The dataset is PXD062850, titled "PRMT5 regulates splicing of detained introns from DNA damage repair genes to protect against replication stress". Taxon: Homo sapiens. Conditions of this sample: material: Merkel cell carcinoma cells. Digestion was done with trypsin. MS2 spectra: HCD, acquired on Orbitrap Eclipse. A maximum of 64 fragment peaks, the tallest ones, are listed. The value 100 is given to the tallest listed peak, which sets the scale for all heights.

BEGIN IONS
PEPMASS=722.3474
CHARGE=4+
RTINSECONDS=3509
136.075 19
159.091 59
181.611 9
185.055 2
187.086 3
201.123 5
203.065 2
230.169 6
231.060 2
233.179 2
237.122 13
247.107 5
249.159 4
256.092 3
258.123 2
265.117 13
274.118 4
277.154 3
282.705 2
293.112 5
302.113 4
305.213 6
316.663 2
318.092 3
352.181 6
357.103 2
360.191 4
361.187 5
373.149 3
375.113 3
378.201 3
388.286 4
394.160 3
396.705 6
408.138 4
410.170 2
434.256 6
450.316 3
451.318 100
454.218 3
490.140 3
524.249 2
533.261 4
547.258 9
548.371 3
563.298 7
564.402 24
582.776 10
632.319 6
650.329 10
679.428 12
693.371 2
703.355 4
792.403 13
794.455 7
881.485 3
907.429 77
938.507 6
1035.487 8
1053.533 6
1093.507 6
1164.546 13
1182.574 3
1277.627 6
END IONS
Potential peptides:
1) [+304.2071]-EESAADWALYTYEDGSDDLK[+304.2071]	near certain, 99%
Molecular formula: C115[13C]14H190N24[15N]4O46; Calculated mass: 2885.3740 Da; Mass error: -4.7 ppm; From protein: Drebrin (DBN1, Q16643); Protein positions: 23-42; Protein's organism: Homo sapiens; Neutral mass: 2885.360 Da
Annotated peaks:
- y1, 451.318
- b6, 907.429
- imm W, 159.091
- y2, 564.402
- imm Y, 136.075
- b8, 1164.546
- YT internal, 265.117
- YT-CO internal, 237.122
- b5, 792.403
- y3, 679.428
- b3, 650.329
- b2, 563.298
- y4, 794.455
- b3-H2O, 632.319
- b9, 1277.627
- b1, 434.256
- b7, 1093.507
- y6, 938.507
- tag ion, 305.213
- y7, 1053.533
- YE internal, 293.112
- YT-H2O internal, 247.107
- DW-CO internal, 274.118
- DW internal, 302.113
- YED internal, 408.138
- LY-CO internal, 249.159
- LYT-H2O internal, 360.191
- b4-H2O, 703.355
- y5, 881.485
- DGSD internal, 375.113
- ADW internal, 373.149
- SDD internal, 318.092
- LYT internal, 378.201
- y8, 1182.574
- LY internal, 277.154
- TYE internal, 394.160
- DD internal, 231.060
- y2++, 282.705
- WA internal, 258.123
- SD internal, 203.065
- SD-H2O internal, 185.055